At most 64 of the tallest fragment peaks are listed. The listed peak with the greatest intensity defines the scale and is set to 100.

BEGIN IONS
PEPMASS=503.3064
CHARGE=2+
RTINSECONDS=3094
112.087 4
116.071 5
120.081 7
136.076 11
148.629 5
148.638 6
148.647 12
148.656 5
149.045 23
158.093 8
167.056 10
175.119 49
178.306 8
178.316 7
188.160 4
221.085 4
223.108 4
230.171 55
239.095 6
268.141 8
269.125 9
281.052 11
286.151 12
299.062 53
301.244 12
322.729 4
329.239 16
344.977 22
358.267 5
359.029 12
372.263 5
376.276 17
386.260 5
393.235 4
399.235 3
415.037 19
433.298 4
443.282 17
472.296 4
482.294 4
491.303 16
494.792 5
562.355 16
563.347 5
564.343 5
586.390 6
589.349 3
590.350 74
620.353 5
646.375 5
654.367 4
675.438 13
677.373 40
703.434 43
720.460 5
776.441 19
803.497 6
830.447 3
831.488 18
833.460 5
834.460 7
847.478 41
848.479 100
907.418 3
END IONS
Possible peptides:
1. (tmt)-VGGFLQR	99%
Chemical formula: C43[13C]4H77N12[15N]O11; Share of listed intensity explained: 45%; Bonds covered: 6 of 6; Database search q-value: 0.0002; Precursor neutral mass: 1004.598 Da
Assignments:
y1 175.119
y5 620.353
y6 677.373
b1 329.239
b2 386.260
b3 443.282
b4 590.350
b5 703.434
b6 831.488
y1-17 158.093
y2-17 286.151
y3-17 399.235
a1 301.244
a2 358.267
a4 562.355
a5 675.438
a6 803.497
parent-17^2 494.792
immonium R-17 112.087
immonium F 120.081
cleaved tag 230.171

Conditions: Sample species: Arabidopsis thaliana. Sample conditions: strain: Col-4; material: seedlings; genotype: wild type; medium: half-strength Murashige and Skoog, 1% sucrose, agar; fraction: 5. The digestion used trypsin. Fragment spectra were generated by HCD and measured on Orbitrap Fusion Lumos.